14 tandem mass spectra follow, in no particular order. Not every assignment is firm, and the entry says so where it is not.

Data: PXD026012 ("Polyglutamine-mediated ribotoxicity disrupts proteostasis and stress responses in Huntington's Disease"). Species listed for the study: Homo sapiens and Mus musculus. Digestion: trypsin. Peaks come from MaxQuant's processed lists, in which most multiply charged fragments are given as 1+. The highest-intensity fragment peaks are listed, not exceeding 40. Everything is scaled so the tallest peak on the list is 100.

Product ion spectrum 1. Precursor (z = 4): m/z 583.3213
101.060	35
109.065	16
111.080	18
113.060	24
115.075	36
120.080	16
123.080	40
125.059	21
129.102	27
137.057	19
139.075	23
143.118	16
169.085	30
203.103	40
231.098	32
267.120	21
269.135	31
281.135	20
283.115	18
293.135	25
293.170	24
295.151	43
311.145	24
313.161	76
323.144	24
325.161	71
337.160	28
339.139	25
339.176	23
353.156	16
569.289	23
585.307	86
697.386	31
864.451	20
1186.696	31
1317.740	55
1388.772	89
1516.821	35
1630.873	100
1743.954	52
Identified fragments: {"y3(2+)": 203.103, "y10": 1186.696, "y11": 1317.740, "y12": 1388.772, "y13": 1516.821, "y14": 1630.873, "y15": 1743.954, "b2": 231.098, "y1-18": 129.102, "b6-18": 569.289}
Peptide call: TEGLSVLNQAMAVIKEKIEEK
Estimated probability: 0.90
Modified residues: none
Chemical formula: C101H176N26O34S
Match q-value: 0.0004

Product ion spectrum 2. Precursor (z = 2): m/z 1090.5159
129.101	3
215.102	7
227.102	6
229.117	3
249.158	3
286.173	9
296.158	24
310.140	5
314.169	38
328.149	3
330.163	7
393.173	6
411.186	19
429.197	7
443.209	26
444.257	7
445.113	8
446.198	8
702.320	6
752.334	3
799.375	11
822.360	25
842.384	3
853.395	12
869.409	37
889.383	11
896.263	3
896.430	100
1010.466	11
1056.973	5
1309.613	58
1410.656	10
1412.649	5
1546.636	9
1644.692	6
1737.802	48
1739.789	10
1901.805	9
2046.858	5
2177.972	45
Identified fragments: {"y6": 702.320, "y7": 799.375, "y8": 896.430, "y9": 1010.466, "y12": 1309.613, "y13": 1410.656, "y16": 1737.802, "y16(2+)": 869.409, "b2": 215.102, "b3": 314.169, "b4": 443.209, "y1-18": 129.101, "b3-18": 296.158, "b7-18": 752.334, "b8-18": 853.395, "a3": 286.173, "internal EP": 227.102, "internal VE": 229.117, "internal PET": 328.149, "internal TVE": 330.163, "internal PETT": 429.197}
Peptide call: (ac)-ATVEPETTPTTNPPPAEEEK
Estimated probability: 0.90
Modified residues: acetylation on the N-terminus
Chemical formula: C93H146N22O38
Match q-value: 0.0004

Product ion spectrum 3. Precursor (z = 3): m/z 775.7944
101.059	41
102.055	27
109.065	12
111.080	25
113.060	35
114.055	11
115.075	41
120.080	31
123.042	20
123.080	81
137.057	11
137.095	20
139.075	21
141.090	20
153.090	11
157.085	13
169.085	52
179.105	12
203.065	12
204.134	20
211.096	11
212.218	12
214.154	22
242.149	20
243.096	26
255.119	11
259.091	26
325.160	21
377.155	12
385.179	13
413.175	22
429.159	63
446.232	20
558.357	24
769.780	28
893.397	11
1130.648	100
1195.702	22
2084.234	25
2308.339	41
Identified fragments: {"y2": 204.134, "y6": 558.357, "y11": 1130.648, "y19": 2084.234, "b2": 242.149, "b10": 1195.702, "a2": 214.154, "precursor-18(3+)": 769.780, "imm. F": 120.080}
Peptide call: QIDFPLRILVPTQFVGAIIGK
Estimated probability: 0.60
Other contenders: anything else, 0.40

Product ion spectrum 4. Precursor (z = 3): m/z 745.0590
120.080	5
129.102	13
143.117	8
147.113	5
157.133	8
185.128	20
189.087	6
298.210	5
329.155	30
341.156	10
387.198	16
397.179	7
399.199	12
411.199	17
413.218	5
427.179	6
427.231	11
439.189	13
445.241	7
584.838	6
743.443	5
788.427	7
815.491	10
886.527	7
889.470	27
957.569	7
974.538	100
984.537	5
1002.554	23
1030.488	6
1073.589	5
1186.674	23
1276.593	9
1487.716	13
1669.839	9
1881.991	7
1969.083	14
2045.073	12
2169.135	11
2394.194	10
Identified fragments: {"y1": 147.113, "y8": 815.491, "y9": 886.527, "y10": 957.569, "y20": 2045.073, "b2": 189.087, "b10": 1030.488, "b12": 1276.593, "y1-18": 129.102}
Peptide call: STGEAVRSQNVM(ox)AAASIANIVK
Estimated probability: 0.90
Modified residues: oxidation on M12
Chemical formula: C92H161N29O33S
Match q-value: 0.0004

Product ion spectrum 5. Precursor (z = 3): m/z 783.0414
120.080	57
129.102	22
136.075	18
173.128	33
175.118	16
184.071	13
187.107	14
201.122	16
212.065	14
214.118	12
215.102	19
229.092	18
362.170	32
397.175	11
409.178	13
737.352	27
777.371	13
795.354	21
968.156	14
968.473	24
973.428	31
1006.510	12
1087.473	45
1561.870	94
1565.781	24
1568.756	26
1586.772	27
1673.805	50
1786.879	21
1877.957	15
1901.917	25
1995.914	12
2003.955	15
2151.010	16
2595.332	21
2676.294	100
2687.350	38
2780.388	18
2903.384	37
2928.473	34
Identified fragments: {"y1": 175.118, "y13(2+)": 737.352, "y14": 1586.772, "y15": 1673.805, "y16": 1786.879, "y17": 1901.917, "y14-18": 1568.756, "imm. F": 120.080, "imm. Y": 136.075}
Peptide call: (ac)-STNTDLSLSSYDEGQGSKFIR
Estimated probability: 0.90
Modified residues: acetylation on the N-terminus
Chemical formula: C99H155N27O39
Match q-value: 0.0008

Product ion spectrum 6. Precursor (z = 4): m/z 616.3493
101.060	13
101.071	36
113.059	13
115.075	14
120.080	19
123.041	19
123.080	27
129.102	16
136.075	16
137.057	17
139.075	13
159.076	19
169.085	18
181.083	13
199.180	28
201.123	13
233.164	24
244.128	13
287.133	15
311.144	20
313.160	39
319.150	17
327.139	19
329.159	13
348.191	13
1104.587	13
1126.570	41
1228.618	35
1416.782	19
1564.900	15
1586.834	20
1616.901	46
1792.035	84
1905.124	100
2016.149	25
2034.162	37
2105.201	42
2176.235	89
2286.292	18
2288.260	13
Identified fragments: {"y13": 1564.900, "y16": 1792.035, "y17": 1905.124, "y18": 2034.162, "y19": 2105.201, "y20": 2176.235, "b2": 159.076, "b3": 287.133, "y1-18": 129.102, "y18-18": 2016.149, "y21-18": 2286.292, "internal SI": 201.123, "imm. Q": 101.071, "imm. F": 120.080, "imm. Y": 136.075}
Peptide call: TGQAAELGGLLKYVRPFLNSISK
Estimated probability: 0.90
Modified residues: none
Chemical formula: C112H184N30O32
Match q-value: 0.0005

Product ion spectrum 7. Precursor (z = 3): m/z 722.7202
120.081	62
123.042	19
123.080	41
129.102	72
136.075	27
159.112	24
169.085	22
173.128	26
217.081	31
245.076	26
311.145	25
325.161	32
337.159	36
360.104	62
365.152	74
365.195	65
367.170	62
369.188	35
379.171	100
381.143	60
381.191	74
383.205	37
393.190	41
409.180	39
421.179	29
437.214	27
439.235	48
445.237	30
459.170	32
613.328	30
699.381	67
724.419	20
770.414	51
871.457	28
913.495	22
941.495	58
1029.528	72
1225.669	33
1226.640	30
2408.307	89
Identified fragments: {"y5": 699.381, "y6": 770.414, "y7": 871.457, "y9": 1029.528, "y11": 1225.669, "y11(2+)": 613.328, "b2": 245.076, "b3": 360.104, "b4": 459.170, "b8": 941.495, "a2": 217.081, "a8": 913.495, "imm. F": 120.081, "imm. Y": 136.075}
Peptide call: DEDVLQKLPVGTTATLYFR
Estimated probability: 0.90
Modified residues: none
Chemical formula: C98H156N24O31
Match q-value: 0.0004

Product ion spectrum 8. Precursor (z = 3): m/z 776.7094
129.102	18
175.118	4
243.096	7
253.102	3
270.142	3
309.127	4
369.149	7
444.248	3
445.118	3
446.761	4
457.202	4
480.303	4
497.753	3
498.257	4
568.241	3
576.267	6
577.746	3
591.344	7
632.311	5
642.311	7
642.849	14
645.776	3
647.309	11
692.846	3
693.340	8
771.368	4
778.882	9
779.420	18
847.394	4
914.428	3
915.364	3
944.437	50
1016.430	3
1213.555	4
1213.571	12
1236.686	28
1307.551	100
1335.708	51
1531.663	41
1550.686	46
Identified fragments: {"y1": 175.118, "y5": 576.267, "y6": 647.309, "y8": 847.394, "y9": 944.437, "y12": 1213.571, "y15(2+)": 771.368, "b2": 243.096, "b12(2+)": 642.311, "b13(2+)": 692.846, "internal PAT": 270.142}
Peptide call: (ac)-AEMKSPTKAEPATPAEAAQSDR
Estimated probability: 0.90
Modified residues: acetylation on the N-terminus
Chemical formula: C96H158N28O37S
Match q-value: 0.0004

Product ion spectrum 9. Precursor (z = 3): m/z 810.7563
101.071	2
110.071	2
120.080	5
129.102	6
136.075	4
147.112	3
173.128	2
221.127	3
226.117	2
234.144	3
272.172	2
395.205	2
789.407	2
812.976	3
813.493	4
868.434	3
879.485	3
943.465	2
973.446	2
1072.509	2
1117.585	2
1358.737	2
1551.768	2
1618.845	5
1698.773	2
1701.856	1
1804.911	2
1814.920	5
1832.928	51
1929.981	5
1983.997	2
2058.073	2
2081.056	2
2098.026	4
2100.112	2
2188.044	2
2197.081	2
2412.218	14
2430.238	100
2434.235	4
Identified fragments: {"y1": 147.112, "y2": 234.144, "y8": 879.485, "y10": 1117.585, "y12": 1358.737, "y15": 1701.856, "y16": 1814.920, "y17": 1929.981, "y18": 2058.073, "b9": 973.446, "b10": 1072.509, "b14": 1551.768, "b18": 1983.997, "b19": 2098.026, "b20": 2197.081, "y1-18": 129.102, "b3-18": 226.117, "precursor": 2430.238, "imm. Q": 101.071, "imm. H": 110.071, "imm. F": 120.080}
Peptide call: SGVEKDLDEVLQTHSVFVNVSK
Estimated probability: 0.99
Modified residues: none
Chemical formula: C106H172N28O37
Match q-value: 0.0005

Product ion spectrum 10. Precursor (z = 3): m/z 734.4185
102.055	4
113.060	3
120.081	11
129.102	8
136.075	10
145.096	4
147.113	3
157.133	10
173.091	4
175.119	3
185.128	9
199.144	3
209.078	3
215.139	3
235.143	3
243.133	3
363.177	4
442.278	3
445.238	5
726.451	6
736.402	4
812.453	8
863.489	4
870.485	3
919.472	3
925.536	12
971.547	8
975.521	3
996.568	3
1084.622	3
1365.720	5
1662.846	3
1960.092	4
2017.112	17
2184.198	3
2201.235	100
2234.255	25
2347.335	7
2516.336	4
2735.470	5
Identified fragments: {"y1": 175.119, "y15(2+)": 863.489, "y17": 1960.092, "y18": 2017.112, "b2": 185.128, "b10": 975.521, "y17-18(2+)": 971.547, "a2": 157.133, "precursor": 2201.235, "imm. E": 102.055}
Peptide call: AIGPHDVLATLLNNLKVQER
Estimated probability: 0.90
Modified residues: none
Chemical formula: C97H165N29O29
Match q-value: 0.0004

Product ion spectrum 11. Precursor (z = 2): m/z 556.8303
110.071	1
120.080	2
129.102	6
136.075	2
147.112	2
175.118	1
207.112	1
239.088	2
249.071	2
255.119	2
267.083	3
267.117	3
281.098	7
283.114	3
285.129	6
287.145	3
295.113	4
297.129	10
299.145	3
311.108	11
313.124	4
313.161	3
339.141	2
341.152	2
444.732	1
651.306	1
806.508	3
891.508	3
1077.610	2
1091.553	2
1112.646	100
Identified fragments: {"y1": 175.118, "precursor": 1112.646}
Peptide call: GRGTVLLSGPR
Estimated probability: 0.60
Other contenders: anything else, 0.40

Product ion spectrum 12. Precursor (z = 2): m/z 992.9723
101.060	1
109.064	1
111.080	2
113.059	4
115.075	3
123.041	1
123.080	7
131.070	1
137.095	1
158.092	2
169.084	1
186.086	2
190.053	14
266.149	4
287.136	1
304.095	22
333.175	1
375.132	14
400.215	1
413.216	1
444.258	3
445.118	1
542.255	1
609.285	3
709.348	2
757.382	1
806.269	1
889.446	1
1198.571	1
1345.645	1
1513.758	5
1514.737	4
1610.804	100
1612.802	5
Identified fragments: {"y3": 333.175, "y5": 609.285, "y13": 1513.758, "y13(2+)": 757.382, "y14": 1610.804, "b1": 190.053, "b2": 304.095, "b3": 375.132, "y16-18(2+)": 889.446, "internal NA-28": 158.092, "internal NA": 186.086, "internal APP": 266.149, "internal PPAF": 413.216, "internal PPAFE": 542.255}
Peptide call: (ac)-M(ox)NAPPAFESFLLFEGEK
Estimated probability: 0.90
Modified residues: acetylation on the N-terminus and oxidation on M1
Chemical formula: C92H133N19O28S
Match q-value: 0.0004

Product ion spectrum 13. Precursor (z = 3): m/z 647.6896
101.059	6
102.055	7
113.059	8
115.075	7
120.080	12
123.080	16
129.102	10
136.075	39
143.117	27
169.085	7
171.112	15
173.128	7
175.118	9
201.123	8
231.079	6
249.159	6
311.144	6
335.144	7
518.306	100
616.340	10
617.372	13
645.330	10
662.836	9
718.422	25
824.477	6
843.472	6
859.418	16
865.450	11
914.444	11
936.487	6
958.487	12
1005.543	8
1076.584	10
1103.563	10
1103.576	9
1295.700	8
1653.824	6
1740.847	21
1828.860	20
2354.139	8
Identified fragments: {"y1": 175.118, "y4": 518.306, "y5": 617.372, "y6": 718.422, "y7": 865.450, "y8": 936.487, "b2": 171.112, "b9": 1005.543, "b10": 1076.584, "b12(2+)": 662.836, "y14-18": 1653.824, "b8-18": 824.477, "a2": 143.117, "internal TV-28": 173.128, "internal TV": 201.123, "imm. E": 102.055, "imm. F": 120.080, "imm. Y": 136.075}
Peptide call: GLVEKLTTYAM(ox)TVPFVR
Estimated probability: 0.90
Modified residues: oxidation on M11
Chemical formula: C89H145N21O25S
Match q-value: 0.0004

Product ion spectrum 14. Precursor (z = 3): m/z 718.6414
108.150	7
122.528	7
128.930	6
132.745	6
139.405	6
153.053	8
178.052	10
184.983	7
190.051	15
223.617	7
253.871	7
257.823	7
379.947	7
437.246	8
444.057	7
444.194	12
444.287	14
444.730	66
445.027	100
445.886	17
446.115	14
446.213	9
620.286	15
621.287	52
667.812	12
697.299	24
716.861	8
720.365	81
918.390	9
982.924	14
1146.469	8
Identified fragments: {"y13(2+)": 716.861, "y18(2+)": 982.924, "b1": 190.051}
Peptide call: (ac)-M(ox)ENSDSNDKGSDQSAAQRR
Estimated probability: 0.60
Other contenders: anything else, 0.40